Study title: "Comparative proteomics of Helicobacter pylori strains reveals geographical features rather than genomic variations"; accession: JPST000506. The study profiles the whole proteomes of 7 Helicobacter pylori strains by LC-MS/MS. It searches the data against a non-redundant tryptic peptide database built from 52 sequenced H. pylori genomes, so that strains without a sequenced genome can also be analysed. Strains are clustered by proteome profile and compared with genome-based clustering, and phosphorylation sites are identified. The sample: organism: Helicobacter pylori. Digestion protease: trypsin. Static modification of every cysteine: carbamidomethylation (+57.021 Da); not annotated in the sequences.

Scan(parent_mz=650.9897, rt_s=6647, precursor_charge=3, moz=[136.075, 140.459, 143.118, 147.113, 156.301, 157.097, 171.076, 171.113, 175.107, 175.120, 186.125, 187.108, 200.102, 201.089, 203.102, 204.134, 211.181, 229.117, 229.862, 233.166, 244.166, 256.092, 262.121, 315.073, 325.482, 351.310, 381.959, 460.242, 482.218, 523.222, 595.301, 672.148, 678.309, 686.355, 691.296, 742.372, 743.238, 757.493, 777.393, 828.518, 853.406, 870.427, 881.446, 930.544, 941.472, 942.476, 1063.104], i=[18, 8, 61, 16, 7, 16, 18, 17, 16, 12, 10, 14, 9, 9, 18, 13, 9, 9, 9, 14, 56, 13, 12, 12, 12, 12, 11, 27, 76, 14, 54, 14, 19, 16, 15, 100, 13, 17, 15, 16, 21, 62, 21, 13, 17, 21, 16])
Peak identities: 175.107 [a2]; 175.120 [y1]; 203.102 [b2]; 482.218 [y3]; 595.301 [y4]; 742.372 [y5]; 853.406 [y6-NH3]; 870.427 [y6]; 881.446 [b8]; 941.472 [y7]
Leading candidate: TTSLHLNNEAQFLCFR
Est. probability: 99%
Other candidates: -
PTMs: only the fixed ones
Formula: C85H131N25O26S
Theoretical neutral mass: 1949.9418 Da
Bonds covered: 8 of 15
Protein: Chemotaxis protein CheV2 (cheV2, O25337)
Location: 8-23
Species: Helicobacter pylori
Observed mass: 1949.947 Da
Residues the ladder does not order: S3-N8, C14-F15